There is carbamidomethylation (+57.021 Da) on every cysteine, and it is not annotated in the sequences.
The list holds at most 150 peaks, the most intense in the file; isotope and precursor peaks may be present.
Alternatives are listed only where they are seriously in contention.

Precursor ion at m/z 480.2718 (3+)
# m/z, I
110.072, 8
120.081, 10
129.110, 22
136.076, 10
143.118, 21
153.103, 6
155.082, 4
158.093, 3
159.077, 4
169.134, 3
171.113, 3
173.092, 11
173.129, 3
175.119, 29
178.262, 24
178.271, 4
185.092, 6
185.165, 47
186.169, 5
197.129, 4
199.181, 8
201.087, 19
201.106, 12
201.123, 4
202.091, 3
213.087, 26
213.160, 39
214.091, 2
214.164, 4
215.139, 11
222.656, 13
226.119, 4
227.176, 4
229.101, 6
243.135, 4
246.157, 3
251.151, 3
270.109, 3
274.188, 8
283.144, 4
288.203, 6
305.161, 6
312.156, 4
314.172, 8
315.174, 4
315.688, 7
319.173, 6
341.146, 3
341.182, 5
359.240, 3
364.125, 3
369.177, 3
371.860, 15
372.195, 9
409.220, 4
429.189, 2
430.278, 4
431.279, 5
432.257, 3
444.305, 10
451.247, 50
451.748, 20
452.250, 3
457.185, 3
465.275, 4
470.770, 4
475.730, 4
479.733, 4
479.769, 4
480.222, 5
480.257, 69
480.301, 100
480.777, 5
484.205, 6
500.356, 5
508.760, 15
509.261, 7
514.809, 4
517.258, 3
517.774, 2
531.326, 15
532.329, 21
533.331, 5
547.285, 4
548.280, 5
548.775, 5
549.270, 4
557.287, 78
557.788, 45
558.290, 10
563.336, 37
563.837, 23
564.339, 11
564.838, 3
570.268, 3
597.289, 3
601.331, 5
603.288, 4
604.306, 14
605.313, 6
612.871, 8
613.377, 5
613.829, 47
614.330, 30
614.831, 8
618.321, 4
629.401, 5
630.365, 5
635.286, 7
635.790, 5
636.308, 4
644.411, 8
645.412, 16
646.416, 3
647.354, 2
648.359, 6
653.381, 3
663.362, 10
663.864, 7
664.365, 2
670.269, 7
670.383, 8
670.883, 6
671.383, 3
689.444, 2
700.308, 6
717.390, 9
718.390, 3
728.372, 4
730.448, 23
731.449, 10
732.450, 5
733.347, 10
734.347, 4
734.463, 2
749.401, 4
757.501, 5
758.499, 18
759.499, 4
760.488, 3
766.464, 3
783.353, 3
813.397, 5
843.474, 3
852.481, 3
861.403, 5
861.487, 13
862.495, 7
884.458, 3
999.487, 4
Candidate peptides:
- IVLPDGVDADIRR | high, 99%
Mods: none
Elemental formula: C62H107N19O20
Calculated mass: 1437.7940 Da
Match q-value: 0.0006
Source protein: Glutathione S-transferase protein (RHE_CH04014, Q2K328)
Protein positions: 125-137
Organism: Rhizobium etli
Order not fixed by the main ion series: G6-D8, A9-D10, I11-R12
What each peak is:
y10^2+ 557.287
y8^2+ 451.247
y11^2+ 613.829
a2 185.165
y10^2+ iso1 557.788
b2 213.160
y11^2+ iso1 614.330
y1 175.119
y8^2+ iso1 451.748
y10^3+ 371.860
y9^2+ 508.760
y3^2+ 222.656
y12^2+ 663.362
y10^2+ iso2 558.290
y3 444.305
y10^3+ iso1 372.195
y11^2+ iso2 614.831
y5^2+ 315.688
y9^2+ iso1 509.261
y12^2+ iso1 663.864
int(PDGVD) 484.205
y5 630.365
y10-17^2+ 548.775
y10-18^2+ 548.280
a2 iso1 186.169
b2 iso1 214.164
y9-17 999.487
y6-17 728.372
y1-17 158.093
y8^2+ iso2 452.250
int(PDG) 270.109
y8-17 884.458
int(PDGV) 369.177
y12^2+ iso2 664.365

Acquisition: The analysed material came from Rhizobium etli CFN 42. Sample details: strain: CFN42; material: free-living cells; setting: free-living culture; time: 6 h growth; medium: minimal medium with ammonium chloride and succinate. Protease for the digest: trypsin. The mass spectrometer used was LTQ, with HCD as the fragmentation method.